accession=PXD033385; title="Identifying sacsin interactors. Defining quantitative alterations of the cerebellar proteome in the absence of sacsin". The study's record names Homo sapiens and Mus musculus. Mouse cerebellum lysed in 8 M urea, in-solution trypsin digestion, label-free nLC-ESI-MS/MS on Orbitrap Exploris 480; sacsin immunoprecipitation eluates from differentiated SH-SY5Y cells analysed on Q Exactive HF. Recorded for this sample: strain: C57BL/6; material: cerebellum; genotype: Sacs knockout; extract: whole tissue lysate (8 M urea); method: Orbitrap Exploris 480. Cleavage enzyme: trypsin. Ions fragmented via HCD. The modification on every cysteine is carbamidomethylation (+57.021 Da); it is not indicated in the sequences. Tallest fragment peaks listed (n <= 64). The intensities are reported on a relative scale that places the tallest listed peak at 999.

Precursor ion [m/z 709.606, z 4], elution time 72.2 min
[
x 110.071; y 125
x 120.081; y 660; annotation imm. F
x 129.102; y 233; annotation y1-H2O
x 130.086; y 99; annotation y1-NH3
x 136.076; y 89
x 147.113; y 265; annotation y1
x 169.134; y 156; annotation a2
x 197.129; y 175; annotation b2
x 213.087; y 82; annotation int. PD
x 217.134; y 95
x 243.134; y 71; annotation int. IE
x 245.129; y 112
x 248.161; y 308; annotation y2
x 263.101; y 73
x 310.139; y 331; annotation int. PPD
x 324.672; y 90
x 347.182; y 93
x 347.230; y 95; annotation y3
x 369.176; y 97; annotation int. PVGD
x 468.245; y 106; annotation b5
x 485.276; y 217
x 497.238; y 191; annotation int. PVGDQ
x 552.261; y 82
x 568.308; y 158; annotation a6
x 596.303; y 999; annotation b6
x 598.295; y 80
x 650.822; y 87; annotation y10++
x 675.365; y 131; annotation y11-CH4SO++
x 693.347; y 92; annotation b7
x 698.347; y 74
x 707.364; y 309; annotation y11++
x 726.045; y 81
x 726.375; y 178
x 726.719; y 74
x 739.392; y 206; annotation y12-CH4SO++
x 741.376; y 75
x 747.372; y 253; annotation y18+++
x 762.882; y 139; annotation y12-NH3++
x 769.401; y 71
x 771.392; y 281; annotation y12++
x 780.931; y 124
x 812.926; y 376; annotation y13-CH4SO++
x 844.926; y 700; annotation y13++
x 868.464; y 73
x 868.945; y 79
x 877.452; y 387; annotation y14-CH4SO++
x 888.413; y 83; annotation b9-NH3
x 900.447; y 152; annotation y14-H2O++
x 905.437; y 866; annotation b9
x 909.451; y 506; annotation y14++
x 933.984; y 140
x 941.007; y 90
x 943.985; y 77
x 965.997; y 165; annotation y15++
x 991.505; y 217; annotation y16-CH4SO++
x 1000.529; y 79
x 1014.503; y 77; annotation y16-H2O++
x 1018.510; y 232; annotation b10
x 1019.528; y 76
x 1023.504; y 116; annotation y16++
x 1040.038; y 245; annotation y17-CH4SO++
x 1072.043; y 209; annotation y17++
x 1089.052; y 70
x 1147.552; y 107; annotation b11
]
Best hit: VPVGDQPPDIEFQIRDM(ox)LM(ox)QFVTK, probability 98%
Mods: oxidation on M17 and oxidation on M19
Molecular formula: C126H199N31O39S2
Theoretical neutral mass: 2834.3983 Da
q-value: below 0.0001
Observed mass: 2834.395 Da
Order not shown by the fragments: V1-P2, V3-D5, R15-F21